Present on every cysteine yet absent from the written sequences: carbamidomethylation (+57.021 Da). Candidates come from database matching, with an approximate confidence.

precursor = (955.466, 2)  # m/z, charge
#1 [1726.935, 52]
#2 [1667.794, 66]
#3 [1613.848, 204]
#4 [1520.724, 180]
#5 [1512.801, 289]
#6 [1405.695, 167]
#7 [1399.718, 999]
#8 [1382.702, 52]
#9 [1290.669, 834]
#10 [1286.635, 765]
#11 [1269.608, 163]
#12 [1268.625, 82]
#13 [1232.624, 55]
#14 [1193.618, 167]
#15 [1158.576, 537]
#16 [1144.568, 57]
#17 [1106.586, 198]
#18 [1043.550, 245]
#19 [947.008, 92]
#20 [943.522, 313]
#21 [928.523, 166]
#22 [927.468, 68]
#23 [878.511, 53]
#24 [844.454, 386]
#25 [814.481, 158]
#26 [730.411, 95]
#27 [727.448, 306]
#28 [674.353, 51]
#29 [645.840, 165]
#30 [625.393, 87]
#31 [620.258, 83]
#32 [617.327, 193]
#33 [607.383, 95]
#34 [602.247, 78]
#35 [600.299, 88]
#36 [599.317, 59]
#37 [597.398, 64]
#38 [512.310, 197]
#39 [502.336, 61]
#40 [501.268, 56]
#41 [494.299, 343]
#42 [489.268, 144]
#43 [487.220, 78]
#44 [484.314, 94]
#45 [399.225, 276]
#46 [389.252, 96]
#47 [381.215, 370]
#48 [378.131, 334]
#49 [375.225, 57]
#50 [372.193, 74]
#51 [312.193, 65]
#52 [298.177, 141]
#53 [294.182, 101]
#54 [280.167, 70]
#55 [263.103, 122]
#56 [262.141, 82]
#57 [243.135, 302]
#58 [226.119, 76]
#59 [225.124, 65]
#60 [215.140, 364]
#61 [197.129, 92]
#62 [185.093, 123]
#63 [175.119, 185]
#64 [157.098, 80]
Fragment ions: 262.141 y2, 375.225 y3, 489.268 y4, 617.327 y5, 730.411 y6, 844.454 y7, 943.522 y8, 1106.586 y9, 1193.618 y10, 1290.669 y11, 645.840 y11 2+, 1405.695 y12, 1520.724 y13, 1667.794 y14, 243.135 b2, 620.258 b5, 599.317 y5-H2O, 600.299 y5-NH3, 225.124 b2-H2O, 372.193 b3-H2O, 487.220 b4-H2O, 602.247 b5-H2O, 215.140 a2, 378.131 int(FDD), 674.353 int(PSYVNI)
Suggested sequence: ELFDDPSYVNIQNLDK
Reliability: 99%
Mods: none
Chemical formula: C85H128N20O30
Explained intensity: 39%
Bond coverage: 13 of 15
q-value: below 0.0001
Taxon: Cricetulus griseus
Neutral mass: 1908.917 Da
Residues the ladder does not order: E1-L2, D15-K16
Likely interfering peptide: SPLTILQDDNSPGALTLR (2+), giving 175.119 y1, 185.093 b2, 298.177 b3, 389.252 y3, 399.225 b4, 502.336 y4, 512.310 b5, 625.393 b6, 727.448 y7, 814.481 y8, 928.523 y9, 1043.550 y10, 1158.576 y11, 1286.635 y12, 1399.718 y13, 1512.801 y14, 1613.848 y15, 1726.935 y16

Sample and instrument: Source species: Cricetulus griseus. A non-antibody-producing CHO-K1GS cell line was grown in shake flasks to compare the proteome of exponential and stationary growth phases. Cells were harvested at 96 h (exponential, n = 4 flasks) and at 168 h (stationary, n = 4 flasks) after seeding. Sample details: strain: CHO-K1GS (non-antibody producing); material: cell pellet; medium: CD FortiCHO with 4 mM L-glutamine; treatment: cycloheximide before harvest; dose: 100 µg/ml for 5 min; time: 96 h (exponential phase). Digestion of the proteins employed trypsin. Setup: Orbitrap Eclipse, HCD.